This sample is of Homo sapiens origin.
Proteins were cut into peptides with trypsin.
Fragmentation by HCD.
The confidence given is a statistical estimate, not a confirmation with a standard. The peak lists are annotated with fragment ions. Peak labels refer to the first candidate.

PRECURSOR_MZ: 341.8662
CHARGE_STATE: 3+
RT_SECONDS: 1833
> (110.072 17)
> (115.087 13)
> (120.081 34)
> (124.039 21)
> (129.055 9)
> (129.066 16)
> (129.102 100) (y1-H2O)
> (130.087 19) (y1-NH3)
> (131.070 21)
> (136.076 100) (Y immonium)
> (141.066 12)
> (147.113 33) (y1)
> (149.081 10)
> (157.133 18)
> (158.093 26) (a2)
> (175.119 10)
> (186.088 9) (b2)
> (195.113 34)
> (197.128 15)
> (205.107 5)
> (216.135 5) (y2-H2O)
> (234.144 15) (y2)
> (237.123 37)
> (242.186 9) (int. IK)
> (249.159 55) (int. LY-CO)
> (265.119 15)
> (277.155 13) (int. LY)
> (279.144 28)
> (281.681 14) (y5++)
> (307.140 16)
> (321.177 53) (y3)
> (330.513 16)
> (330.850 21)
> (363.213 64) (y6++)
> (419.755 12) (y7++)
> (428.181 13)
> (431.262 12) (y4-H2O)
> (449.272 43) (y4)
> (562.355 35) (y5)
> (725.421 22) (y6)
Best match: NALYIKSSK
Est. probability: 0.99
Calculated mass: 1022.5760 Da; Precursor mass error: +0.7 ppm; Cleavages seen: 7 of 8; Protein's organism: Homo sapiens; Neutral mass: 1022.577 Da